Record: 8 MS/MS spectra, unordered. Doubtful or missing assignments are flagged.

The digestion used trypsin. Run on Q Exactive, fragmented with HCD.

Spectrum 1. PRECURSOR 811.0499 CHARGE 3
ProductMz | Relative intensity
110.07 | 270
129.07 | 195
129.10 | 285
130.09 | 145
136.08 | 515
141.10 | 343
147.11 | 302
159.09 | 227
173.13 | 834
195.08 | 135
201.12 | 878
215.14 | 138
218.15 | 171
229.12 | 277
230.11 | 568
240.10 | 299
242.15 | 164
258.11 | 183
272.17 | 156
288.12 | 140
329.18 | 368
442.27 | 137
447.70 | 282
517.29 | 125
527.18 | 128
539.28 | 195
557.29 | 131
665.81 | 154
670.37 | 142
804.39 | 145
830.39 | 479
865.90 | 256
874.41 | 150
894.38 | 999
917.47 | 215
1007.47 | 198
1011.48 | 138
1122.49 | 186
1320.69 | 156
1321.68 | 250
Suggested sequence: SIVEGALLDTM[+15.9949]YDLPSM[+15.9949]DSVDK
Certainty: 90%
Interpreted peaks: 129.07 = int GA, 129.10 = y1-H2O, 130.09 = y1-NH3, 136.08 = imm Y, 147.11 = y1, 173.13 = a2, 201.12 = b2, 229.12 = int VE, 240.10 = int EGA-H2O, 242.15 = int GAL, 258.11 = int EGA, 447.70 = y8++, 527.18 = int DTM[+15.9949]Y, 539.28 = b6-H2O, 557.29 = b6, 670.37 = b7, 830.39 = y8-CH4SO, 894.38 = y8, 1007.47 = y9, 1122.49 = y10

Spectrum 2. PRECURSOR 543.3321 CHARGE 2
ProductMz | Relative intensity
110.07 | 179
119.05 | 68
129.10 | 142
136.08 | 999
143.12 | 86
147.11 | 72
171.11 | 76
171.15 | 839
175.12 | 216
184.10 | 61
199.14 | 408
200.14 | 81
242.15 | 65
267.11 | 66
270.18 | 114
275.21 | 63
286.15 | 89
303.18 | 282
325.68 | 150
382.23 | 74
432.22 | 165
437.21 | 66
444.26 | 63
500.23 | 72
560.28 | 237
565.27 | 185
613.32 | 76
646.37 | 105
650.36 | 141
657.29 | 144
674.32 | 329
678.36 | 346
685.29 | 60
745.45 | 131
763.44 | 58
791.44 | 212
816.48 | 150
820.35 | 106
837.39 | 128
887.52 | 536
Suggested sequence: VVAAVEELKK
Certainty: 99%
Interpreted peaks: 129.10 = y1-H2O, 147.11 = y1, 171.15 = a2, 199.14 = b2, 242.15 = int VAA, 270.18 = b3, 275.21 = y2, 444.26 = y8++, 646.37 = y5, 745.45 = y6, 816.48 = y7, 887.52 = y8

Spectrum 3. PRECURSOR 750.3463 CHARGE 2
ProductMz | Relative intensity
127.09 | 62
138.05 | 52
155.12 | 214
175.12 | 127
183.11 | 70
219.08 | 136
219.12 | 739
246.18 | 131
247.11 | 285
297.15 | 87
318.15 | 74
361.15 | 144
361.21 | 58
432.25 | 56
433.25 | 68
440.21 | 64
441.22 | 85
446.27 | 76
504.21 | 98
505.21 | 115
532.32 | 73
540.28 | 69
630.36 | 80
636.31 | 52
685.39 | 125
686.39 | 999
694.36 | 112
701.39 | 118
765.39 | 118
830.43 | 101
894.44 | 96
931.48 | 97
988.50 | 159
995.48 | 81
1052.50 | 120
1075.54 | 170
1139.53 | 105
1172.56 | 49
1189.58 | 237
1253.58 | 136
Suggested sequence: M[+15.9949]VNSGTEATM[+15.9949]SAIR
Certainty: 99%
Interpreted peaks: 175.12 = y1, 183.11 = b2-CH4SO, 219.12 = a2, 247.11 = b2, 297.15 = b3-CH4SO, 361.15 = b3, 446.27 = y4, 630.36 = y6-CH4SO, 694.36 = y6, 701.39 = y7-CH4SO, 765.39 = y7, 830.43 = y8-CH4SO, 894.44 = y8, 931.48 = y9-CH4SO, 988.50 = y10-CH4SO, 995.48 = y9, 1052.50 = y10, 1075.54 = y11-CH4SO, 1139.53 = y11, 1189.58 = y12-CH4SO, 1253.58 = y12

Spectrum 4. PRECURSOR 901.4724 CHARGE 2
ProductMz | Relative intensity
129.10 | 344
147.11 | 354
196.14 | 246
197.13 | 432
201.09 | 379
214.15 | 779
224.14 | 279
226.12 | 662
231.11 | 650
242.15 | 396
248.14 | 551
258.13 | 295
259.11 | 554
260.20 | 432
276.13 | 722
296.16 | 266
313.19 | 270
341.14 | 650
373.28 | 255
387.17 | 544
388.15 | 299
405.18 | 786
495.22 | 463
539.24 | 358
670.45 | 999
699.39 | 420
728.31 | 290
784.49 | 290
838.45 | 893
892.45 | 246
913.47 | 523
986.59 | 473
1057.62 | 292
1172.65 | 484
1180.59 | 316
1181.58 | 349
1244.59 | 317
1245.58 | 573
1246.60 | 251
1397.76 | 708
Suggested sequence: QFEPQDATTNPSLILK
Certainty: 99%
Interpreted peaks: 129.10 = y1-H2O, 147.11 = y1, 226.12 = int PQ, 248.14 = a2, 258.13 = b2-H2O, 259.11 = b2-NH3, 260.20 = y2, 276.13 = b2, 341.14 = int PQD, 373.28 = y3, 387.17 = b3-H2O, 388.15 = b3-NH3, 405.18 = b3, 670.45 = y6, 699.39 = y13++, 784.49 = y7, 892.45 = p-H2O++, 986.59 = y9, 1057.62 = y10, 1172.65 = y11, 1397.76 = y13

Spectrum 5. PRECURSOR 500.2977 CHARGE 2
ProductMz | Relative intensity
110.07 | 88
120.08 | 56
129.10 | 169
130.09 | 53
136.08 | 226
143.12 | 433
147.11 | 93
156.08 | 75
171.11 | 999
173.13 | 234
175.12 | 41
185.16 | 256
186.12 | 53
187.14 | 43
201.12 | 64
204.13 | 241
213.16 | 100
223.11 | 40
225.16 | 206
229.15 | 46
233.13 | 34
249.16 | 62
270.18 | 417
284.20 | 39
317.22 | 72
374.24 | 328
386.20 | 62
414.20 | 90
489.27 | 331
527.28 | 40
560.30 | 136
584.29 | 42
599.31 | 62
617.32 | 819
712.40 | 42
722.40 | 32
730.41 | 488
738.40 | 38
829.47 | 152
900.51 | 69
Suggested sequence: VAVLEEALR
Certainty: 95%
Interpreted peaks: 143.12 = a2, 171.11 = b2, 175.12 = y1, 185.16 = int VL-CO, 213.16 = int VL, 270.18 = b3, 284.20 = int AVL, 599.31 = y5-H2O, 617.32 = y5, 730.41 = y6, 829.47 = y7, 900.51 = y8

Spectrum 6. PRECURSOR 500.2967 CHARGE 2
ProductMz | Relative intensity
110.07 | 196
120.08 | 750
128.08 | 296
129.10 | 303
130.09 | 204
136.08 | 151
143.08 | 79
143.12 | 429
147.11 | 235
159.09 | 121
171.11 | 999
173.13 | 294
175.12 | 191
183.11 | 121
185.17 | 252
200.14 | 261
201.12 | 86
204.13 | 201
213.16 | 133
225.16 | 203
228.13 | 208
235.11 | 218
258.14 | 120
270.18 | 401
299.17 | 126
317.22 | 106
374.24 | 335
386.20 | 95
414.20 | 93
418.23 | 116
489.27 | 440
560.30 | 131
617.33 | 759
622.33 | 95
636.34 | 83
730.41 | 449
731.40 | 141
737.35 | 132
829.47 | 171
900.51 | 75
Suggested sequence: VAVLEEALR
Certainty: 85%
Interpreted peaks: 143.12 = a2, 171.11 = b2, 175.12 = y1, 270.18 = b3, 617.33 = y5, 730.41 = y6, 829.47 = y7, 900.51 = y8

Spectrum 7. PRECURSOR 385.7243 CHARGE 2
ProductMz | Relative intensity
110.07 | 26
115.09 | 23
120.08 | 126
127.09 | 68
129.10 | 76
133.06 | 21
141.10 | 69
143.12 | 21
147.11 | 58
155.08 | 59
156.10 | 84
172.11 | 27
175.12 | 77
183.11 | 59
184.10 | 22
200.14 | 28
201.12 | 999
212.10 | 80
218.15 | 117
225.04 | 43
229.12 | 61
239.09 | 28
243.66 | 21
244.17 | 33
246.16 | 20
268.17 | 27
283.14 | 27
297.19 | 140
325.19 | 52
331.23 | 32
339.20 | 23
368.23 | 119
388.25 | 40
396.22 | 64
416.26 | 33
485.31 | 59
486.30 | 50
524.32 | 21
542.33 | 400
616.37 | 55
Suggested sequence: DIGPGLAK
Certainty: 95%
Interpreted peaks: 127.09 = int GP-CO, 129.10 = y1-H2O, 147.11 = y1, 155.08 = int GP, 200.14 = y2-H2O, 201.12 = a2, 212.10 = int GPG, 218.15 = y2, 229.12 = b2, 268.17 = int IGP, 325.19 = int IGPG, 331.23 = y3, 339.20 = int PGLA, 388.25 = y4, 485.31 = y5, 542.33 = y6

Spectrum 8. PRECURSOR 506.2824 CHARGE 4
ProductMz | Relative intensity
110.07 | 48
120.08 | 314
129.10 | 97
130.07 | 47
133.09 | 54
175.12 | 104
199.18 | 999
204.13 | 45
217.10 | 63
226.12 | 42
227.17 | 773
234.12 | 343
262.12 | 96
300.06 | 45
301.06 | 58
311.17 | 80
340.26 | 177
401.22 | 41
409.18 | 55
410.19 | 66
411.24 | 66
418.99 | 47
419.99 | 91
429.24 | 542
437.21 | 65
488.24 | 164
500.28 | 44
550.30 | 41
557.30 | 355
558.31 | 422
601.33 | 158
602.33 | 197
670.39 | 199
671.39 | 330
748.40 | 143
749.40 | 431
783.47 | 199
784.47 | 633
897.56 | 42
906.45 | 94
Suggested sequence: unassigned